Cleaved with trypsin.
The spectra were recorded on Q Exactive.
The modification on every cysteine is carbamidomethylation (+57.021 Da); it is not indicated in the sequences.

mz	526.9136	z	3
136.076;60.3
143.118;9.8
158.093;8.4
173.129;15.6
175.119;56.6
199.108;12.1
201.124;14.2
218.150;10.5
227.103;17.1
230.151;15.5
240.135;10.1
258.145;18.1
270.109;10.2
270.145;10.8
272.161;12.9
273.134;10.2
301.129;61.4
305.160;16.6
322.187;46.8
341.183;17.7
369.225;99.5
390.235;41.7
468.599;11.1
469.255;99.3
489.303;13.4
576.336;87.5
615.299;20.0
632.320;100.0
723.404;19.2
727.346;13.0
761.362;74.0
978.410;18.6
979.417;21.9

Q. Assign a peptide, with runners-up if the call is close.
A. VTGLTEGCEYFFR (0.99)

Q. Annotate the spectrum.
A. 632.320: y4, 469.255: y3, 761.362: y5, 136.076: imm. Y, 175.119: y1, 322.187: y2, 979.417: y7 iso1, 978.410: y7, 258.145: b3, 305.160: y2-NH3, 173.129: a2, 230.151: a3, 201.124: b2, 272.161: TGL internal, 240.135: b3-H2O, 158.093: y1-NH3

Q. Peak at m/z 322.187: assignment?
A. The peak at m/z 322.187 is the ion y2, which here means the last 2 residues (FR), charge 1+.

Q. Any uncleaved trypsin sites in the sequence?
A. The peptide contains none.

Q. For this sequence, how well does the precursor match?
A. Error +0.3 ppm vs. calculated m/z 526.9134.

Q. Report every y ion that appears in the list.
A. y1, y2, y3, y4, y5 and y7.